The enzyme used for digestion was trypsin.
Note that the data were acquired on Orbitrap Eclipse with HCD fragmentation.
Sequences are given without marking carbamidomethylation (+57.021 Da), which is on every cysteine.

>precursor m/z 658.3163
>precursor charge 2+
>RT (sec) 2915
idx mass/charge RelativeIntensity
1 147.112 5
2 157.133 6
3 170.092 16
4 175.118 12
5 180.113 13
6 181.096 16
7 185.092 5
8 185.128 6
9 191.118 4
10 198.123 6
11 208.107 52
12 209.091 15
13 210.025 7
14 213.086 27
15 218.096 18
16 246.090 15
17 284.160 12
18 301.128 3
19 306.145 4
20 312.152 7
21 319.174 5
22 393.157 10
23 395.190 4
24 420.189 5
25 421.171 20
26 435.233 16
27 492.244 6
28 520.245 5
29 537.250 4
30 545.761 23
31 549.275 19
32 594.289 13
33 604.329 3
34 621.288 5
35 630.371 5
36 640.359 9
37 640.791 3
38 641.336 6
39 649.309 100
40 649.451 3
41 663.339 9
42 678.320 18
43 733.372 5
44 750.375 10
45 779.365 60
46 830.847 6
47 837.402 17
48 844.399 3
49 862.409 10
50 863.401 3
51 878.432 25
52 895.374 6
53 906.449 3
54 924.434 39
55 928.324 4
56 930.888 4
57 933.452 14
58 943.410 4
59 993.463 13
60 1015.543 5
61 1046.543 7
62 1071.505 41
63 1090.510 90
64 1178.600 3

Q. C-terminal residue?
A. R (arginine).

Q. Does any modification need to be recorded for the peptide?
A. No, none.

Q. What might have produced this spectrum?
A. QPPDVTENPYR
Estimated probability: 0.99
Not ruled out: none

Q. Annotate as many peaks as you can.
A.
  175.12 y1
  185.09 int(PD-CO)
  198.12 a2
  208.11 b2-H2O
  209.09 b2-NH3
  213.09 int(PD)
  306.15 b3-NH3
  312.15 int(PDV)
  420.19 b4-H2O
  421.17 b4-NH3
  435.23 y3
  537.25 y9-NH3++
  545.76 y9++
  549.28 y4
  594.29 y10++
  621.29 b6-NH3
  649.31 precursor-H2O++
  678.32 y5
  779.37 y6
  878.43 y7
  993.46 y8
  1090.51 y9
Probably co-isolated: NMFSSSGTSVSGR/2 at m/z 658.79, with b2 246.09, b3 393.16, y7 663.34, y8 750.38, y9 837.40, y10 924.43, y11 1071.51